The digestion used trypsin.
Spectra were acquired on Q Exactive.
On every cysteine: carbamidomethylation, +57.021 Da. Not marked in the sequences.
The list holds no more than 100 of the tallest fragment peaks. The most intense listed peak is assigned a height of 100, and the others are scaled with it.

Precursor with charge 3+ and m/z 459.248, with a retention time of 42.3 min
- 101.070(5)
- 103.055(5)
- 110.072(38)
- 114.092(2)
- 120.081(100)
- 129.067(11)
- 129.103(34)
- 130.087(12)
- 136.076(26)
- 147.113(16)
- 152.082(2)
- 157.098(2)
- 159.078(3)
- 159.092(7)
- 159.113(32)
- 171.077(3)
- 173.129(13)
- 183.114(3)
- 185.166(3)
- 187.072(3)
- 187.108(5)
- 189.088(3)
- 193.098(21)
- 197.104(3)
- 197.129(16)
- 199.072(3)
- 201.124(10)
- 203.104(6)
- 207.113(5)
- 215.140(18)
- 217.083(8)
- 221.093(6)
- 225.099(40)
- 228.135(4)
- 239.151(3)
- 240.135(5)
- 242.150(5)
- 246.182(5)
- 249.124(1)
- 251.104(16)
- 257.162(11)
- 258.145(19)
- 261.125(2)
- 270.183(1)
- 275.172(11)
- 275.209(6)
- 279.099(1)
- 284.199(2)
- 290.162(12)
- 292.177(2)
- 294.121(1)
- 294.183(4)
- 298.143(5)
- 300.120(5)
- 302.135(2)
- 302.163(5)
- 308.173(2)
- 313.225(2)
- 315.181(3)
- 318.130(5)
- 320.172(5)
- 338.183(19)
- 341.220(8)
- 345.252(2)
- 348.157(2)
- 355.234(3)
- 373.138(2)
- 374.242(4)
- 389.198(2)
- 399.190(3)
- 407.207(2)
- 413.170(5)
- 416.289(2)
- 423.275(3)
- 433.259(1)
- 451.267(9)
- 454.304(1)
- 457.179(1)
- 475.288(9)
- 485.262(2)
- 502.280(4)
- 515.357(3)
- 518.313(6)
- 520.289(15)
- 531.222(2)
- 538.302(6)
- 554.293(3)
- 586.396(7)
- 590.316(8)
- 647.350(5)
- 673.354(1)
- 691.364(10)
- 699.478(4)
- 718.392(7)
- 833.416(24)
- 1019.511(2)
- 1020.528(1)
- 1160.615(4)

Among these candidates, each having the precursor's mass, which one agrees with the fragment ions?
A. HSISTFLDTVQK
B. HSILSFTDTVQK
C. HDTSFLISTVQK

(B)
Counting the matched b and y ions gives 7 for A, 10 for B and 5 for C.

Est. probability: 99%
Marked peaks:
- 101.070: Q immonium
- 110.072: H immonium
- 120.081: F immonium
- 129.103: y1-H2O
- 130.087: y1-NH3
- 147.113: y1
- 173.129: internal SI-CO
- 183.114: internal SI-H2O
- 189.088: internal TD-CO
- 197.104: a2
- 199.072: internal TD-H2O
- 201.124: internal SI
- 217.083: internal TD
- 225.099: b2
- 228.135: internal VQ
- 249.124: internal FT
- 257.162: y2-H2O
- 258.145: y2-NH3
- 275.172: y2
- 300.120: internal TDT-H2O
- 318.130: internal TDT
- 320.172: b3-H2O
- 338.183: b3
- 374.242: y3
- 423.275: a4
- 433.259: b4-H2O
- 451.267: b4
- 475.288: y4
- 520.289: b5-H2O
- 538.302: b5
- 590.316: y5
- 673.354: y6-H2O
- 691.364: y6
Probable co-eluting peptide: EILSVDAEGWKK [z=3] - y2 275.209, y4 518.313, y5 647.350, y6 718.392, y7 833.416